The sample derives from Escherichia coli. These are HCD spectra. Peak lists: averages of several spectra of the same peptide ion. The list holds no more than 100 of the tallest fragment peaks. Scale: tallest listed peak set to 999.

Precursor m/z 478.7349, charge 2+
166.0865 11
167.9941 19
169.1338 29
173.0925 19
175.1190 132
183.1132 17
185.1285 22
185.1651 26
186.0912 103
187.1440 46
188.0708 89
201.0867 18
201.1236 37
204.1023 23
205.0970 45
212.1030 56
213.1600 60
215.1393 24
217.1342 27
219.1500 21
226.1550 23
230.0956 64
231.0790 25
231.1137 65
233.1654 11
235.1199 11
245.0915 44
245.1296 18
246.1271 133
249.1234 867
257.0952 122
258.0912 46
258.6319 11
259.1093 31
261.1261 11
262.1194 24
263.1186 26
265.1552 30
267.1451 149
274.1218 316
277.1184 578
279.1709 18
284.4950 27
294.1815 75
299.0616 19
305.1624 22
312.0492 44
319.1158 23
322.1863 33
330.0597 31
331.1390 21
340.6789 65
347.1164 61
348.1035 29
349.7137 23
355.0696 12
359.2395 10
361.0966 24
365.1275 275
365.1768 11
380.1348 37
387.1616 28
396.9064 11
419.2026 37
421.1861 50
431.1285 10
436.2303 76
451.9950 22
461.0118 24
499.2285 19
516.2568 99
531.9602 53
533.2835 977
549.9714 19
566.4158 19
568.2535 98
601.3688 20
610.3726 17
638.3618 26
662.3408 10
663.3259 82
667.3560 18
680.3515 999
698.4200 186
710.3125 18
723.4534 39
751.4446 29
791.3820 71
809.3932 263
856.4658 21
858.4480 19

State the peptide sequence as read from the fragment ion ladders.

Neutral mass 955.455 Da (precursor m/z 478.7349, 2+).

The y series is read from the C-terminus and starts from water plus a proton (19.018):
y1 175.1190: +156.1012 = R
y2 322.1863: +147.0673 = F
y3 436.2303: +114.0440 = N
y4 533.2835: +97.0532 = P
y5 680.3515: +147.0680 = F
y6 809.3932: +129.0417 = E
End of the y ladder to MH+: 147.07 = F

The spectrum matches FEFPNFR, whose calculated mass is 955.455 Da.

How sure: 0.99
Peak identities: y1 at 175.12 | y2 at 322.19 | y3 at 436.23 | y4 at 533.28 | y4++ at 267.15 | y5 at 680.35 | y5++ at 340.68 | y6 at 809.39 | b2 at 277.12 | y2-NH3 at 305.16 | y3-NH3 at 419.20 | y4-NH3 at 516.26 | y4-NH3++ at 258.63 | y5-NH3 at 663.33 | y6-H2O at 791.38 | b2-H2O at 259.11 | a2 at 249.12 | int(PN) at 212.10 | int(FP-CO) at 217.13 | int(FP) at 245.13 | int(NF) at 262.12